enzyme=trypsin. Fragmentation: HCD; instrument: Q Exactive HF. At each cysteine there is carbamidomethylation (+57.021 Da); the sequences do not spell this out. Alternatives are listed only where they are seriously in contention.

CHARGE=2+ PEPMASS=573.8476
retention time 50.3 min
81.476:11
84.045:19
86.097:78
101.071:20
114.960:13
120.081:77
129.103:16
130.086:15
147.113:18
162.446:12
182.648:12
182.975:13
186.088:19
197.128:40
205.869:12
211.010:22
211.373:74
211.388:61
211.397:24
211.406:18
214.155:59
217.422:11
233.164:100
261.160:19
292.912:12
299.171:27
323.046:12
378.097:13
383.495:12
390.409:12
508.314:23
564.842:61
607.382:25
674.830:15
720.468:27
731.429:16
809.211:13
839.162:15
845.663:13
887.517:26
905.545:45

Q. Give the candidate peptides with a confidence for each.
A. QLGQLVTFIK
Posterior probability: 99%
Alternatives: none

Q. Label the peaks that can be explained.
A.
Q-NH3 immonium	84.045
L/I immonium	86.097
a1	101.071
F immonium	120.081
y1-H2O	129.103
y1-NH3	130.086
y1	147.113
internal GQ	186.088
a2	214.155
internal FI-CO	233.164
internal FI	261.160
b3	299.171
y4	508.314
precursor-H2O 2+	564.842
y5	607.382
y6	720.468
y8	905.545

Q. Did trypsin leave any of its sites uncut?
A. Missed sites: 0.

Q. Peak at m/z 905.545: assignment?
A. m/z 905.545 is labelled y8, which refers to the last 8 residues (GQLVTFIK), charge 1+.